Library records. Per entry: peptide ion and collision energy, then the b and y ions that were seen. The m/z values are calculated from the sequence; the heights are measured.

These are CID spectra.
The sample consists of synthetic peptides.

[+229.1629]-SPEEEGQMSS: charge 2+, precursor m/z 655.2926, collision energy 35
mz:193.082 int:2 "y2";
mz:317.202 int:22 "b1";
mz:324.122 int:13 "y3";
mz:509.202 int:7 "y5";
mz:543.298 int:13 "b3";
mz:638.245 int:100 "y6";
mz:672.340 int:27 "b4";
mz:767.288 int:4 "y7";
mz:801.383 int:29 "b5";
mz:858.404 int:7 "b6";
mz:986.463 int:73 "b7";
mz:993.383 int:7 "y9";
mz:1117.503 int:27 "b8"

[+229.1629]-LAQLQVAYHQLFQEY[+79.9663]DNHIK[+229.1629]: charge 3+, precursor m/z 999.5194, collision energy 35
mz:313.713 int:4 "y3^2";
mz:343.254 int:21 "b1";
mz:370.734 int:3 "y4^2";
mz:376.276 int:77 "y1";
mz:414.291 int:12 "b2";
mz:428.248 int:3 "y5^2";
mz:489.360 int:32 "y2";
mz:542.350 int:19 "b3";
mz:549.763 int:18 "y6^2";
mz:614.284 int:12 "y7^2";
mz:626.419 int:29 "y3";
mz:627.364 int:31 "b9^2";
mz:655.434 int:26 "b4";
mz:678.313 int:11 "y8^2";
mz:691.393 int:84 "b10^2";
mz:740.462 int:50 "y4";
mz:747.935 int:70 "b11^2";
mz:751.848 int:10 "y9^2";
mz:783.493 int:56 "b5";
mz:808.390 int:26 "y10^2";
mz:821.469 int:74 "b12^2";
mz:855.489 int:61 "y5";
mz:872.419 int:28 "y11^2";
mz:882.561 int:52 "b6";
mz:885.499 int:100 "b13^2";
mz:940.948 int:49 "y12^2";
mz:950.020 int:94 "b14^2";
mz:953.598 int:91 "b7";
mz:1022.480 int:20 "y13^2";
mz:1057.999 int:23 "y14^2";
mz:1071.535 int:27 "b15^2";
mz:1098.518 int:19 "y6";
mz:1107.533 int:11 "y15^2";
mz:1116.661 int:54 "b8";
mz:1129.048 int:44 "b16^2";
mz:1171.562 int:17 "y16^2";
mz:1186.070 int:22 "b17^2";
mz:1227.561 int:16 "y7";
mz:1253.720 int:40 "b9";
mz:1254.599 int:38 "b18^2";
mz:1292.133 int:7 "y18^2";
mz:1311.141 int:45 "b19^2";
mz:1327.652 int:41 "y19^2";
mz:1355.619 int:10 "y8";
mz:1381.779 int:14 "b10";
mz:1494.863 int:10 "b11";
mz:1502.688 int:23 "y9";
mz:1615.772 int:12 "y10";
mz:1641.931 int:9 "b12";
mz:1769.990 int:7 "b13";
mz:1880.889 int:2 "y12";
mz:1899.033 int:1 "b14"

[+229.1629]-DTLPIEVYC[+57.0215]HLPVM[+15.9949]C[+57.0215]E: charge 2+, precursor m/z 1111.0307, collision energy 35
mz:345.197 int:6 "b1";
mz:446.245 int:7 "b2";
mz:455.126 int:8 "y3";
mz:531.214 int:4 "y8^2";
mz:559.329 int:18 "b3";
mz:651.248 int:51 "y5";
mz:656.382 int:2 "b4";
mz:729.368 int:21 "b10^2";
mz:764.332 int:13 "y6";
mz:769.466 int:9 "b5";
mz:785.910 int:33 "b11^2";
mz:834.437 int:4 "b12^2";
mz:883.971 int:31 "b13^2";
mz:898.508 int:23 "b6";
mz:901.391 int:8 "y7";
mz:957.489 int:13 "b14^2";
mz:997.577 int:30 "b7";
mz:1037.504 int:11 "b15^2";
mz:1061.421 int:8 "y8";
mz:1160.640 int:19 "b8";
mz:1224.485 int:10 "y9";
mz:1320.671 int:18 "b9";
mz:1323.553 int:6 "y10";
mz:1452.596 int:4 "y11";
mz:1457.730 int:43 "b10";
mz:1570.814 int:100 "b11";
mz:1662.732 int:16 "y13";
mz:1766.935 int:2 "b13";
mz:1775.817 int:1 "y14";
mz:1876.864 int:3 "y15"

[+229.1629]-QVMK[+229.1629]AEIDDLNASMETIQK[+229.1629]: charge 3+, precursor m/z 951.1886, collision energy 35
mz:358.229 int:5 "b1";
mz:359.737 int:1 "y4^2";
mz:376.276 int:19 "y1";
mz:457.297 int:4 "b2";
mz:473.301 int:6 "b4^2";
mz:489.778 int:2 "y6^2";
mz:504.334 int:30 "y2";
mz:508.820 int:4 "b5^2";
mz:573.341 int:27 "b6^2";
mz:588.338 int:4 "b3";
mz:617.418 int:18 "y3";
mz:625.834 int:1 "y9^2";
mz:629.883 int:16 "b7^2";
mz:687.397 int:77 "b8^2";
mz:718.466 int:29 "y4";
mz:744.910 int:100 "b9^2";
mz:797.403 int:1 "y12^2";
mz:801.452 int:31 "b10^2";
mz:847.509 int:28 "y5";
mz:858.474 int:47 "b11^2";
mz:893.992 int:57 "b12^2";
mz:918.467 int:32 "y14^2";
mz:937.508 int:18 "b13^2";
mz:978.549 int:21 "y6";
mz:1003.029 int:9 "b14^2";
mz:1016.633 int:3 "b5";
mz:1065.581 int:42 "y7";
mz:1067.550 int:30 "b15^2";
mz:1118.074 int:24 "b16^2";
mz:1132.614 int:5 "y16^2";
mz:1136.618 int:20 "y8";
mz:1145.675 int:14 "b6";
mz:1174.616 int:21 "b17^2";
mz:1198.134 int:8 "y17^2";
mz:1238.645 int:36 "b18^2";
mz:1247.668 int:13 "y18^2";
mz:1250.661 int:19 "y9";
mz:1258.759 int:5 "b7";
mz:1363.745 int:30 "y10";
mz:1373.786 int:4 "b8";
mz:1478.772 int:20 "y11";
mz:1488.813 int:4 "b9";
mz:1593.799 int:5 "y12";
mz:1601.897 int:3 "b10";
mz:1706.883 int:3 "y13";
mz:1715.940 int:2 "b11"

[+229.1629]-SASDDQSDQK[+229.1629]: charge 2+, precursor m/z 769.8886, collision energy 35
mz:317.202 int:6 "b1";
mz:376.276 int:4 "y1";
mz:388.239 int:6 "b2";
mz:475.271 int:3 "b3";
mz:504.334 int:100 "y2";
mz:590.298 int:54 "b4";
mz:619.361 int:7 "y3";
mz:705.325 int:82 "b5";
mz:706.393 int:23 "y4";
mz:833.384 int:7 "b6";
mz:834.452 int:53 "y5";
mz:920.416 int:5 "b7";
mz:949.479 int:50 "y6";
mz:1035.443 int:100 "b8";
mz:1064.506 int:6 "y7";
mz:1151.538 int:8 "y8";
mz:1163.501 int:8 "b9";
mz:1222.575 int:10 "y9"